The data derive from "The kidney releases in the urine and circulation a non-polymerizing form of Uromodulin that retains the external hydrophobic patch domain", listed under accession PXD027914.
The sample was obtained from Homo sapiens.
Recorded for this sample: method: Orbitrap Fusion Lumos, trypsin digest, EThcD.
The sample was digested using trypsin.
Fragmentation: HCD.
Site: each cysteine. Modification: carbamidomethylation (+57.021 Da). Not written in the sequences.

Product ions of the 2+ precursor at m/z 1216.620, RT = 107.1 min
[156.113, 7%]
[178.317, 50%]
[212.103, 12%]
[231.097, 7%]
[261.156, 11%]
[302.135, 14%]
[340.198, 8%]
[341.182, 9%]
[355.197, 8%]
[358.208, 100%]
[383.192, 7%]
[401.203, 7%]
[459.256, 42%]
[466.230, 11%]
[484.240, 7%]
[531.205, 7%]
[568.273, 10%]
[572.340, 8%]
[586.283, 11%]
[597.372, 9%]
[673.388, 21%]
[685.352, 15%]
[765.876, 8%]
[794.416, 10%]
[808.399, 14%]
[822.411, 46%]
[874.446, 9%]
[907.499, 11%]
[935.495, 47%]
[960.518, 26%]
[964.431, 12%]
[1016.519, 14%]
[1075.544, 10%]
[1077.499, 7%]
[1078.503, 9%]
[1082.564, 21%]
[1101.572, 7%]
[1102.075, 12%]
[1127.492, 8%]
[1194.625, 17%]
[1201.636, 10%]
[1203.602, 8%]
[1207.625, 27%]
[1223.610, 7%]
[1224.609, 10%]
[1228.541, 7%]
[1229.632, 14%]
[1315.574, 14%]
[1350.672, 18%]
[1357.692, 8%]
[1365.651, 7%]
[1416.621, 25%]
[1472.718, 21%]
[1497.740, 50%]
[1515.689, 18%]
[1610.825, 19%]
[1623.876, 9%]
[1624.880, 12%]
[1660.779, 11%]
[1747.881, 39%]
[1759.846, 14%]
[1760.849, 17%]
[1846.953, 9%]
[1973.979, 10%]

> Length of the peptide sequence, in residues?
Residues: 22.

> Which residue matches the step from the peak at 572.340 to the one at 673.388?
Observed 101.048, residue mass 101.048, matched to threonine (T).

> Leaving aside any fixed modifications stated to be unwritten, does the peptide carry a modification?
None.

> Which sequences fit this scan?
TEAVGQVHIFFQDGMVTLTPNK
Match confidence: 99%
Runners-up: n/a

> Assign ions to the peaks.
358.208 is y3 | 1497.740 is y13 | 935.495 is b9 | 822.411 is b8 | 459.256 is y4 | 1747.881 is y15 | 960.518 is y9 | 1082.564 is b10 | 1472.718 is b13 | 673.388 is y6 | 1610.825 is y14 | 1350.672 is y12 | 1760.849 is b16 iso1 | 685.352 is b7 | 1759.846 is b16 | 302.135 is b3 | 1229.632 is b11 | 1016.519 is y18++ | 212.103 is PN internal | 1102.075 is y20++ iso1 | 907.499 is a9 | 586.283 is b6 | 261.156 is y2 | 1660.779 is b15 | 1973.979 is b18 | 1075.544 is y10 | 568.273 is b6-H2O | 794.416 is a8 | 1201.636 is a11 | 1846.953 is y16 | 874.446 is y15++ | 341.182 is y3-NH3 | 1203.602 is y11 | 572.340 is y5 | 340.198 is y3-H2O | 1357.692 is b12 | 401.203 is b4 | 231.097 is b2 | 1101.572 is y20++ | 383.192 is b4-H2O

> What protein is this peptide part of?
IgGFc-binding protein (FCGBP, Q9Y6R7), residues 5288 to 5309.

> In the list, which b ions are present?
b2, b3, b4, b6, b7, b8, b9, b10, b11, b12, b13, b15, b16 and b18.